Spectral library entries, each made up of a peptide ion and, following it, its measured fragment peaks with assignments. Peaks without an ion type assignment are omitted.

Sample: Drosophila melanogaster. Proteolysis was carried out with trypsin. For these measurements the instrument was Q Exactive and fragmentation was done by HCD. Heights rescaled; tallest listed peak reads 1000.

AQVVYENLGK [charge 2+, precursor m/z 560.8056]
200.1029 <1000> "b(2)"
183.0764 <383> "b(2)-NH3"
136.0757 <303> "immonium Y"
723.3674 <258> "y(6)"
129.1023 <250> "y(1)-H2O"
822.4355 <199> "y(7)"
299.1711 <184> "b(3)"
147.1127 <181> "y(1)"
407.1557 <172> "int. YEN"
431.2620 <170> "y(4)"
204.1342 <167> "y(2)"
921.5046 <159> "y(8)"
317.2179 <125> "y(3)"
130.0863 <108> "y(1)-NH3"
293.1131 <89> "int. YE"
101.0712 <87> "immonium Q"
200.1387 <82> "int. QV-CO"
228.1340 <73> "int. QV"
171.1490 <72> "int. VV-CO"
102.0554 <62> "immonium E"
172.1077 <61> "a(2)"
263.1387 <60> "int. VY"
199.1443 <57> "int. VV"
506.2241 <54> "int. VYEN"
235.1441 <52> "int. VY-CO"
171.1124 <50> "int. LG"
244.0930 <50> "int. EN"
414.2378 <45> "y(4)-NH3"
520.2387 <41> "int. YENL"
516.2830 <40> "y(9)-H2O²⁺"
265.1181 <40> "int. YE-CO"
392.1813 <37> "int. VYE"
186.1233 <37> "y(2)-H2O"
282.1451 <35> "b(3)-NH3"
542.2908 <35> "y(5)-H2O"
226.0832 <33> "int. EN-H2O"
Est. probability: 99%

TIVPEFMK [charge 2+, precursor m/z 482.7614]
120.0809 <1000> "immonium F"
187.1440 <669> "a(2)"
129.1023 <633> "y(1)-H2O"
147.1127 <356> "y(1)"
215.1389 <252> "b(2)"
651.3151 <174> "y(5)"
130.0863 <165> "y(1)-NH3"
374.1706 <144> "int. PEF"
750.3846 <110> "y(6)"
102.0553 <90> "immonium E"
425.2209 <88> "y(3)"
104.0532 <73> "immonium M"
278.1531 <51> "y(2)"
326.1653 <43> "y(5)²⁺"
Est. probability: 99%

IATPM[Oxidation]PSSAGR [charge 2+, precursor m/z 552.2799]
574.2958 <1000> "y(6)"
409.6959 <430> "y(8)²⁺"
245.0956 <401> "int. PM[Oxidation]"
754.3855 <378> "y(8)-CH4SO"
185.1290 <367> "b(2)"
818.3808 <252> "y(8)"
181.0976 <137> "int. TP-H2O"
157.1346 <131> "a(2)"
460.2175 <109> "y(9)²⁺"
175.1187 <102> "y(1)"
657.3293 <98> "y(7)-CH4SO"
451.2142 <90> "y(9)-H2O²⁺"
721.3250 <90> "y(7)"
377.6971 <89> "y(8)-CH4SO²⁺"
329.1697 <71> "y(7)-CH4SO²⁺"
286.1775 <45> "b(3)"
287.6512 <44> "y(6)²⁺"
112.0873 <42> "immonium R-NH3"
217.1001 <38> "int. PM[Oxidation]-CO"
361.1669 <37> "y(7)²⁺"
855.4286 <37> "y(9)-CH4SO"
557.2699 <31> "y(6)-NH3"
390.2106 <31> "y(4)"
199.1072 <30> "int. TP"
173.0925 <29> "int. AT"
158.0922 <23> "y(1)-NH3"
303.1794 <23> "y(3)"
Est. probability: 99%

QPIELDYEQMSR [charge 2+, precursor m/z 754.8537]
745.8506 <1000> "parent-H2O²⁺"
208.1080 <638> "b(2)-H2O"
928.3824 <633> "y(7)"
813.3557 <536> "y(6)"
136.0758 <487> "immonium Y"
243.1337 <414> "int. IE"
1041.4673 <376> "y(8)"
1283.5945 <317> "y(10)"
1170.5103 <284> "y(9)"
521.2499 <238> "y(4)"
209.0921 <221> "b(2)-NH3"
175.1190 <213> "y(1)"
451.2190 <207> "b(4)-NH3"
650.2925 <181> "y(5)"
215.1392 <175> "int. IE-CO"
102.0554 <131> "immonium E"
322.1753 <126> "b(3)-NH3"
678.3463 <122> "b(6)-H2O"
101.0714 <122> "a(1)"
393.1910 <99> "y(3)"
262.1516 <98> "y(2)"
183.1494 <92> "int. PI-CO"
1152.5013 <75> "y(9)-H2O"
450.2356 <67> "b(4)-H2O"
970.4527 <64> "b(8)-H2O"
226.1191 <63> "b(2)"
339.2031 <60> "b(3)"
225.1224 <56> "int. IE-H2O"
211.1438 <54> "int. PI"
158.0923 <53> "y(1)-NH3"
245.1245 <53> "y(2)-NH3"
911.3599 <46> "y(7)-NH3"
504.2217 <46> "y(4)-NH3"
Est. probability: 99%